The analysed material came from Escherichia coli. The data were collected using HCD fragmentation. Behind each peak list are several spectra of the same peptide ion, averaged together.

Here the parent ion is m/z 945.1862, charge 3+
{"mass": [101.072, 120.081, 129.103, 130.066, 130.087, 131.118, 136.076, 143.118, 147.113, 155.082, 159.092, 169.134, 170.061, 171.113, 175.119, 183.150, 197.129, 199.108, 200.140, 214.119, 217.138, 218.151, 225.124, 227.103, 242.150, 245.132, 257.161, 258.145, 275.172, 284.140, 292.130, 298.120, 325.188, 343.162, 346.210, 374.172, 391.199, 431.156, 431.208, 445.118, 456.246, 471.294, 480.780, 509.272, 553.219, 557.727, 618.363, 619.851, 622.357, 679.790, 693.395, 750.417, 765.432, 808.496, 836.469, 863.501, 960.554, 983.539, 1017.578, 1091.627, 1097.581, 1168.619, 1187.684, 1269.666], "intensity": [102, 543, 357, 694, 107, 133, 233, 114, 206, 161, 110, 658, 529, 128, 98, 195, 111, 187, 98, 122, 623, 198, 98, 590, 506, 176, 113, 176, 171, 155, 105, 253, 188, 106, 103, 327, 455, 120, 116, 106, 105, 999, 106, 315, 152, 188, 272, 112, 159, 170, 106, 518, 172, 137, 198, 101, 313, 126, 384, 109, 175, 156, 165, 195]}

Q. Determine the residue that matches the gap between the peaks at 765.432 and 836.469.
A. Measured gap 71.037 versus residue mass 71.037: a match to alanine (A).

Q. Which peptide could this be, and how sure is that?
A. IQLDKPLPWFVNLTANFAFFPVQK - 0.99

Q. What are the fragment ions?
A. y4 at 471.29, immonium F at 120.08, b2 at 242.15, y1-H2O at 129.10, y5 at 618.36, y1 at 147.11, y7 at 836.47, y11 at 1269.67, int. PVQ at 325.19, y2-NH3 at 258.15, y9 at 1097.58, y6 at 765.43, y2 at 275.17, y10 at 1168.62, b7 at 808.50, y8 at 983.54, int. PWF at 431.21, y2-H2O at 257.16, b10++ at 619.85, immonium W at 159.09, b9 at 1091.63, y1-NH3 at 130.09, immonium Q at 101.07, b2-NH3 at 225.12

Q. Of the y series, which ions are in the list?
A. y1, y2, y4, y5, y6, y7, y8, y9, y10 and y11.